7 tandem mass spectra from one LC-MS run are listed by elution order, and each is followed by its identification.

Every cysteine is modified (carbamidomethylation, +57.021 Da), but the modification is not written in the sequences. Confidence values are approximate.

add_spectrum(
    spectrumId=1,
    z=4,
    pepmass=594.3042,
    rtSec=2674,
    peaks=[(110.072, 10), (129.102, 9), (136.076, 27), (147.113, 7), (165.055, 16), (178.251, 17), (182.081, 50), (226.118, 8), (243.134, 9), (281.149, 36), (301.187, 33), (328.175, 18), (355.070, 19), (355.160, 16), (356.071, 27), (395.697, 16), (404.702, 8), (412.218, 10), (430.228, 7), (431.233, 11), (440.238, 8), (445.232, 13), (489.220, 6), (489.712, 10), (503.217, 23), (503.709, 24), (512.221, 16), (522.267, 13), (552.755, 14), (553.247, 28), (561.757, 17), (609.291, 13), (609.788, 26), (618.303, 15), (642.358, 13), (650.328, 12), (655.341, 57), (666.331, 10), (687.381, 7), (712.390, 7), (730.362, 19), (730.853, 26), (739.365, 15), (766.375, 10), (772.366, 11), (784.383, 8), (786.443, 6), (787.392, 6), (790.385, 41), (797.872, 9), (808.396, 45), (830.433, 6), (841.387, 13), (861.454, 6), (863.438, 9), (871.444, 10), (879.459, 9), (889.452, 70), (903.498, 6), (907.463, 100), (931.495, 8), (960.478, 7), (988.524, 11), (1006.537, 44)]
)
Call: QTGGHGQYGHVIIEIEPQEPGK - 0.90
Chemical formula: C104H160N30O34 | Mass error: +6.9 ppm | Explained intensity: 40% | Bond coverage: 9 of 21
Identified fragments:
147.113,y1
301.187,y3
430.228,y4
655.341,y6
328.175,y6++
784.383,y7
512.221,b10++
561.757,b11++
618.303,b12++
739.365,b14++
129.102,y1-H2O
412.218,y4-H2O
766.375,y7-H2O
879.459,y8-H2O
503.217,b10-H2O++
503.709,b10-NH3++
552.755,b11-H2O++
553.247,b11-NH3++
609.291,b12-H2O++
609.788,b12-NH3++
666.331,b13-NH3++
730.362,b14-H2O++
730.853,b14-NH3++
787.392,b15-NH3++
355.160,internal-EPQ
110.072,imm. H
136.076,imm. Y

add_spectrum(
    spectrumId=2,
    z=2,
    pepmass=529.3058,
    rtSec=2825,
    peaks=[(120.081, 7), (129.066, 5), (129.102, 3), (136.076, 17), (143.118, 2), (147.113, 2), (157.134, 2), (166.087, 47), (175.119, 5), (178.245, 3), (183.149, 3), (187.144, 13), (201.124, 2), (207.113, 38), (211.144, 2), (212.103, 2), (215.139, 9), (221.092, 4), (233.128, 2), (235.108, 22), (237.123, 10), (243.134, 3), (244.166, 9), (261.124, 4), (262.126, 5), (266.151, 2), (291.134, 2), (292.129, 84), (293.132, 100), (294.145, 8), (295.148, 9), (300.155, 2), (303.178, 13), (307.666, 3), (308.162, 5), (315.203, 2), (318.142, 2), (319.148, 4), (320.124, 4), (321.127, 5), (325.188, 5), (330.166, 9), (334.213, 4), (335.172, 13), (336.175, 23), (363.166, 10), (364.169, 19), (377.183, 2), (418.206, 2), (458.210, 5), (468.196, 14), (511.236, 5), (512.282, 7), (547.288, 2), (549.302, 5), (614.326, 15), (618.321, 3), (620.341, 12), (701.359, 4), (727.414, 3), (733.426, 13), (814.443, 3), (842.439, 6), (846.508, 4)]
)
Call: NPIIAAYAPK - 0.90
Chemical formula: C50H80N12O13 | Mass error: +0.3 ppm | Explained intensity: 12% | Bond coverage: 7 of 9
Identified fragments:
147.113,y1
244.166,y2
315.203,y3
549.302,y5
620.341,y6
733.426,y7
846.508,y8
212.103,b2
325.188,b3
814.443,b8
129.102,y1-H2O
308.162,b3-NH3
136.076,imm. Y
Probable co-eluting peptide: TLDLPVDQR [z=2] - y1 175.119, b2 215.139, y2 303.178, b3 330.166, y3 418.206, y5 614.326, y6 727.414, y7 842.439

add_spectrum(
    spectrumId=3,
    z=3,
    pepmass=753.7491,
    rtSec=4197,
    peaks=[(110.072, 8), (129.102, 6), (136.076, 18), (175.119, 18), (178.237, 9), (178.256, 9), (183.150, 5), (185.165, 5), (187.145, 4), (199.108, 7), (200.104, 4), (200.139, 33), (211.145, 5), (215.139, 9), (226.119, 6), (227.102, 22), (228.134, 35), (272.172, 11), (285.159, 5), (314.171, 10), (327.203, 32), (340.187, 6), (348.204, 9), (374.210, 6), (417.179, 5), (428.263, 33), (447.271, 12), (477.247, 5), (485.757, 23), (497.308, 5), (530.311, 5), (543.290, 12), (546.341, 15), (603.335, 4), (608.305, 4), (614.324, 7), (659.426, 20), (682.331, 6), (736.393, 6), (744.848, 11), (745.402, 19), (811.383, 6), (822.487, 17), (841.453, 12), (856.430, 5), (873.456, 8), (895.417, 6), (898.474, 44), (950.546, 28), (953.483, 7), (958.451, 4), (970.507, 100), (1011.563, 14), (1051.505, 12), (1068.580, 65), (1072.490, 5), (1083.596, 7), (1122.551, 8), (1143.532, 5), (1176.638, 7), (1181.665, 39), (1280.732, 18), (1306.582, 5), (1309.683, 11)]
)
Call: PLHVVLYQPEIPQNTGNIAR - 0.99
Chemical formula: C102H163N29O29 | Mass error: +3.7 ppm | Explained intensity: 57% | Bond coverage: 13 of 19
Identified fragments:
175.119,y1
530.311,y5
745.402,y7
873.456,y8
970.507,y9
485.757,y9++
1083.596,y10
1309.683,y12
211.145,b2
348.204,b3
447.271,b4
546.341,b5
659.426,b6
822.487,b7
950.546,b8
1176.638,b10
614.324,y6-NH3
856.430,y8-NH3
953.483,y9-NH3
477.247,y9-NH3++
898.474,y16-NH3++
183.150,a2
199.108,internal-PE-CO
200.139,internal-NI-CO
226.119,internal-QP
227.102,internal-PE
228.134,internal-NI
285.159,internal-GNI
340.187,internal-PEI
110.072,imm. H
136.076,imm. Y

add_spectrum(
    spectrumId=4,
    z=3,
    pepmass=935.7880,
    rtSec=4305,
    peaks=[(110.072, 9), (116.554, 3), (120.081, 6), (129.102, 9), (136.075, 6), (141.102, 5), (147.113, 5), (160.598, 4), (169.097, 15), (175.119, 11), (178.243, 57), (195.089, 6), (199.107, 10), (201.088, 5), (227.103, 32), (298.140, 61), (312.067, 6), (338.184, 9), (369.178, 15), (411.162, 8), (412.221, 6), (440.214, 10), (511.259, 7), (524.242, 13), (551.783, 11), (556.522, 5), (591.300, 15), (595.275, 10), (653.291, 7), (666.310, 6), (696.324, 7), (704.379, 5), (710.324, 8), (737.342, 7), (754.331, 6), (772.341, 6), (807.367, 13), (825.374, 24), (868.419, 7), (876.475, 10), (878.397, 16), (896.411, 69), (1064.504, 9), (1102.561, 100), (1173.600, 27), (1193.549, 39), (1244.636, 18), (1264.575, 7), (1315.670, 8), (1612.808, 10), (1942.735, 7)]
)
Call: GHTDIETAAPAEPEAAAAPEATLSDLEK - 0.99
Chemical formula: C119H189N31O47 | Mass error: +2.5 ppm | Explained intensity: 79% | Bond coverage: 18 of 27
Identified fragments:
147.113,y1
591.300,y5
704.379,y6
876.475,y8
1102.561,y10
551.783,y10++
1173.600,y11
1244.636,y12
1315.670,y13
1612.808,y16
195.089,b2
411.162,b4
524.242,b5
653.291,b6
754.331,b7
825.374,b8
896.411,b9
1064.504,b11
1193.549,b12
710.324,b14++
129.102,y1-H2O
807.367,b8-H2O
878.397,b9-H2O
868.419,a9
141.102,internal-AP-CO
169.097,internal-AP
199.107,internal-EP-CO
201.088,internal-AE
227.103,internal-EP
298.140,internal-PAE
369.178,internal-APAE
440.214,internal-PEAAA
595.275,internal-PAEPEA
110.072,imm. H

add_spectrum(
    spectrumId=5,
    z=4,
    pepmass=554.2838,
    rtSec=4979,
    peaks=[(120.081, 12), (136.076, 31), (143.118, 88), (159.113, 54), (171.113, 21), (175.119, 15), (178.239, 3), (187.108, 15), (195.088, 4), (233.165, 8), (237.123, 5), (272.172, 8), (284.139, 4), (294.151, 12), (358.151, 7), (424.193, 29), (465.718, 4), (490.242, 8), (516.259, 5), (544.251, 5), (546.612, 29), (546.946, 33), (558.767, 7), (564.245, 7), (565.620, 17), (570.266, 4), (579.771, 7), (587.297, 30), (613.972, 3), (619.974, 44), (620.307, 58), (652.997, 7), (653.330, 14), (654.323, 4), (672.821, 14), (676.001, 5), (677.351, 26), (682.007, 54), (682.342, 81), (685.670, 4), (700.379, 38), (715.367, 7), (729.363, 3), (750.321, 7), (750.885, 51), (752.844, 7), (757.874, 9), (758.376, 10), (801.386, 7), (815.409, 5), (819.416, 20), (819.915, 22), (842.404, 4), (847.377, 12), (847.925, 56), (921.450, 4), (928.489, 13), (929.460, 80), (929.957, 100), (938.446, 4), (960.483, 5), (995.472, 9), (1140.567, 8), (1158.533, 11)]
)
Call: AVSVYGHFGRPDLDLPWER - 0.99
Chemical formula: C102H148N28O28 | Mass error: +1.9 ppm | Explained intensity: 84% | Bond coverage: 14 of 18
Identified fragments:
175.119,y1
490.242,y3
587.297,y4
294.151,y4++
700.379,y5
815.409,y6
928.489,y7
1140.567,y9
677.351,y11++
750.885,y12++
819.416,y13++
546.612,y13+++
847.925,y14++
565.620,y14+++
929.460,y15++
619.974,y15+++
652.997,y16+++
682.007,y17+++
171.113,b2
757.874,b14++
570.266,y4-NH3
143.118,a2
159.113,internal-VS-CO
187.108,internal-VS
195.088,internal-GH
284.139,internal-PW
358.151,internal-YGH
120.081,imm. F
136.076,imm. Y
546.946,y13+++ isotope
620.307,y15+++ isotope
653.330,y16+++ isotope
682.342,y17+++ isotope
758.376,b14++ isotope
819.915,y13++ isotope
929.957,y15++ isotope

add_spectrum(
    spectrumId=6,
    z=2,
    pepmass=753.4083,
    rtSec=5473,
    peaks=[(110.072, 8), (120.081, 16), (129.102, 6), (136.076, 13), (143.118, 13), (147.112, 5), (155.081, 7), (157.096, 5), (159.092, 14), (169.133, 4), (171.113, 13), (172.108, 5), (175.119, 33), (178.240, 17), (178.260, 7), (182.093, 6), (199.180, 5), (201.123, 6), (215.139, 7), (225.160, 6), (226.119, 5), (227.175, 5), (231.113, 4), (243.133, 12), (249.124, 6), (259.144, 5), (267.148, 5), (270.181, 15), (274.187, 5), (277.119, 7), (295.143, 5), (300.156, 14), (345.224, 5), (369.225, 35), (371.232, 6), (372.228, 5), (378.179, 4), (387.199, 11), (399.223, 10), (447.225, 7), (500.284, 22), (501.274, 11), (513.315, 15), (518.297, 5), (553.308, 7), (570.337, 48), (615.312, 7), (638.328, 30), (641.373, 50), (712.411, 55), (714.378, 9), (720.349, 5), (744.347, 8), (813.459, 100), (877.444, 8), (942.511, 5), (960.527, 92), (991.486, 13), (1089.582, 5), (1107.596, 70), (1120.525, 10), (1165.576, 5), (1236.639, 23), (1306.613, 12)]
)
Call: VGLEFFTAAGPAAVR - 0.99
Chemical formula: C70H108N18O19 | Mass error: -1.2 ppm | Explained intensity: 69% | Bond coverage: 12 of 14
Identified fragments:
175.119,y1
274.187,y2
345.224,y3
513.315,y5
570.337,y6
641.373,y7
712.411,y8
813.459,y9
960.527,y10
1107.596,y11
1236.639,y12
157.096,b2
270.181,b3
399.223,b4
553.308,y6-NH3
942.511,y10-H2O
1089.582,y11-H2O
129.102,a2
371.232,a4
143.118,internal-GL-CO
155.081,internal-GP
171.113,internal-GL
215.139,internal-LE-CO
226.119,internal-AGP
231.113,internal-FT-H2O
243.133,internal-LE
249.124,internal-FT
267.148,internal-FF-CO
277.119,internal-EF
295.143,internal-FF
300.156,internal-GLE
447.225,internal-GLEF
120.081,imm. F

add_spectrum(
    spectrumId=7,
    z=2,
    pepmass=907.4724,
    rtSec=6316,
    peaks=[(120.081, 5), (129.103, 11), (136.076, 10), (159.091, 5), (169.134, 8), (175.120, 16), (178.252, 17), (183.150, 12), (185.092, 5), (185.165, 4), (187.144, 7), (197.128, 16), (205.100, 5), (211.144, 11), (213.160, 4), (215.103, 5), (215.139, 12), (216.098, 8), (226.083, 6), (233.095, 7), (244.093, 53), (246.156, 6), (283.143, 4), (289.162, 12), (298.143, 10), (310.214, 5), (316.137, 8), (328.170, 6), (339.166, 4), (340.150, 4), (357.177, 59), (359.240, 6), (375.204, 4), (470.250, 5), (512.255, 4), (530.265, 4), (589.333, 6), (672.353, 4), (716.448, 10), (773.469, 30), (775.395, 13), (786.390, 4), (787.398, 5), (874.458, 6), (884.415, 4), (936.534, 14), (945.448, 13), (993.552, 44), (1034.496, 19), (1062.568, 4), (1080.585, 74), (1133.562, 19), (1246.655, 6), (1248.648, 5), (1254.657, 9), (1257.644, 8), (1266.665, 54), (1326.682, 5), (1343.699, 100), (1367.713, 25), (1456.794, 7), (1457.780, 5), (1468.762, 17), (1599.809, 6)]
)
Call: LTMTTWSGYGPLFLAR - 0.99
Chemical formula: C85H128N20O22S | Mass error: +3.8 ppm | Explained intensity: 46% | Bond coverage: 12 of 15
Identified fragments:
175.120,y1
246.156,y2
359.240,y3
716.448,y6
773.469,y7
936.534,y8
993.552,y9
1080.585,y10
1266.665,y11
1367.713,y12
1468.762,y13
1599.809,y14
215.139,b2
1062.568,y10-H2O
1248.648,y11-H2O
197.128,b2-H2O
328.170,b3-H2O
530.265,b5-H2O
187.144,a2
183.150,internal-PL-CO
205.100,internal-TM-CO
211.144,internal-PL
233.095,internal-TM
120.081,imm. F
136.076,imm. Y
159.091,imm. W

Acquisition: Sample from Moorella thermoacetica ATCC 39073. Recorded for this sample: strain: ATCC 39073. Proteolysis was carried out with trypsin. Acquisition: HCD on Orbitrap Fusion Lumos.